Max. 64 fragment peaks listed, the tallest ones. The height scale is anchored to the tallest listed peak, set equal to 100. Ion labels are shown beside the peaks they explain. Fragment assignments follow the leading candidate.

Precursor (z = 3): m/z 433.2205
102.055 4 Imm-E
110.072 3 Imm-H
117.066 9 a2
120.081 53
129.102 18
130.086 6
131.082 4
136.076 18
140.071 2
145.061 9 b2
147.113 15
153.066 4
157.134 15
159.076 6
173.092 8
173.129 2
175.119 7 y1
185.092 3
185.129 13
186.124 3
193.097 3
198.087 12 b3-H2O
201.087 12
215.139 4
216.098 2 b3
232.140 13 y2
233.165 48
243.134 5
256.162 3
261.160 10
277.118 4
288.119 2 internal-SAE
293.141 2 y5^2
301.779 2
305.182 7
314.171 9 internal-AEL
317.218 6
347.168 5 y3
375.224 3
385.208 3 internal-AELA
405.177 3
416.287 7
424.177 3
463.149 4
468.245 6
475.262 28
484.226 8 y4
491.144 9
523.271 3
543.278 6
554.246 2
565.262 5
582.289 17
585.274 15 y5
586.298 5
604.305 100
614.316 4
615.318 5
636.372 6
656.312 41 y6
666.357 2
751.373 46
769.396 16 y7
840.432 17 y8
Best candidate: GSAELAIATHN[Deamidated]GR
Certainty: 99%
Mods: deamidation on N11; Elemental formula: C53H88N18O20; Monoisotopic mass: 1296.6422 Da; Error: -2.0 ppm; Residues the ladder does not order: G1-S2, E4-L5

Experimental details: Sample from Nicotiana benthamiana. Conditions of this sample: material: leaf; extract: streptavidin-enriched biotinylated proteins; treatment: biotin labelling; method: Q Exactive HF, top7; pooled peak list. Protease used: trypsin. Multiply charged fragments may be listed at their singly charged m/z, since the data were charge-deconvoluted.